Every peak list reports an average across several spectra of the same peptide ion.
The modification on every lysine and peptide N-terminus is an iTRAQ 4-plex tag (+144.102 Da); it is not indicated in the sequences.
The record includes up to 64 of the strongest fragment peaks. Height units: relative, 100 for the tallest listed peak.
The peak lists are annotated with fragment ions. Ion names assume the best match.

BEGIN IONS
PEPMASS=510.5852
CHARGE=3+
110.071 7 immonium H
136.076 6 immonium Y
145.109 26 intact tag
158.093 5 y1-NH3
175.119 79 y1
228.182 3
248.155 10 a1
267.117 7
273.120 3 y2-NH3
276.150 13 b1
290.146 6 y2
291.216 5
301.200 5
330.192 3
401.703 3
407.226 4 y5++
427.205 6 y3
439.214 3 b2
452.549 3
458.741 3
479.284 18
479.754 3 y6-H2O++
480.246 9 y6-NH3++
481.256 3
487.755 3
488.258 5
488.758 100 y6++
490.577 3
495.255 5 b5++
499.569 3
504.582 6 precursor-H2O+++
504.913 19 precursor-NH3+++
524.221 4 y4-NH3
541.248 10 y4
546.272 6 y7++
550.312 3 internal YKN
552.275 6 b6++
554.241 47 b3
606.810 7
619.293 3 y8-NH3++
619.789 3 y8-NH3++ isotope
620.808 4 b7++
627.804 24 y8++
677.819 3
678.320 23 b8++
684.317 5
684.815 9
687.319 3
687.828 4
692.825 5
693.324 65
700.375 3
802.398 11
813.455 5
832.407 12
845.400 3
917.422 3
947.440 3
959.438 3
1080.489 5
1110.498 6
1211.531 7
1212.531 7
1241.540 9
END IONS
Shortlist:
1. MYDYKNHDR (99%)
Theoretical neutral mass: 1528.7336 Da
Matched intensity: 65%
Cleavages seen: 8 of 8

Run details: Derived from Plasmodium falciparum. Fragmentation | HCD.